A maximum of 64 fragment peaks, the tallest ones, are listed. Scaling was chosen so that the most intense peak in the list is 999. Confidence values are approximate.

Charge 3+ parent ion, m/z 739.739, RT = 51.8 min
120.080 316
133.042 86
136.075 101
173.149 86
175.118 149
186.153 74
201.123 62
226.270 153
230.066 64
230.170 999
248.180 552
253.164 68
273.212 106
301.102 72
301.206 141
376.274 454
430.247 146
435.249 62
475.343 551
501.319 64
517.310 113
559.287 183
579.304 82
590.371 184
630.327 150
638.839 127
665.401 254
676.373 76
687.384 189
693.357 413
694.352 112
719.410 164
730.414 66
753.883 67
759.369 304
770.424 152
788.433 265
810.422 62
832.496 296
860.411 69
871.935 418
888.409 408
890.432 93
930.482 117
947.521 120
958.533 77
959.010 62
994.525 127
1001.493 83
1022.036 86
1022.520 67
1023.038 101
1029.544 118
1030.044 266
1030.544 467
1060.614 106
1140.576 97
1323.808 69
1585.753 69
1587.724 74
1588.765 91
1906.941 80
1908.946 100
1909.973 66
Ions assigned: 376.274 y1 +K(+229.16) | 475.343 y2 +V | 590.371 y3 +D | 719.410 y4 +E | 832.496 y5 +L | 947.521 y6 +D | 1060.614 y7 +L | 665.401 y9^2 +LR | 959.010 y14^2 | 301.206 b1 +(+229.16)-A | 430.247 b2 +E | 559.287 b3 +E | 630.327 b4 +A | 759.369 b5 +E | 888.409 b6 +E | 1001.493 b7 +L | 579.304 b8^2 +R | 693.357 b10^2 +LD | 871.935 b13^2 +LED | 1140.576 b8-NH3 | 273.212 a1 | 860.411 a6 | 230.170 tag ion
Peptide matches:
1. (+229.16)-AEEAEELRLDLEDVK(+229.16) - 99%
Formula: C90[13C]8H163N21[15N]2O34; Matched intensity: 53%; Measured neutral mass: 2216.195 Da

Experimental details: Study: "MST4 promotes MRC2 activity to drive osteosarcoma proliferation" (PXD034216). The biological material was derived from Homo sapiens. Experimental condition: strain: SaOS-2; material: osteosarcoma cells; tmt mix: MST4 overexpression and empty vector control, three replicates each. Peptides were generated by digestion with trypsin. Fragment spectra were generated by HCD and measured on Orbitrap Fusion.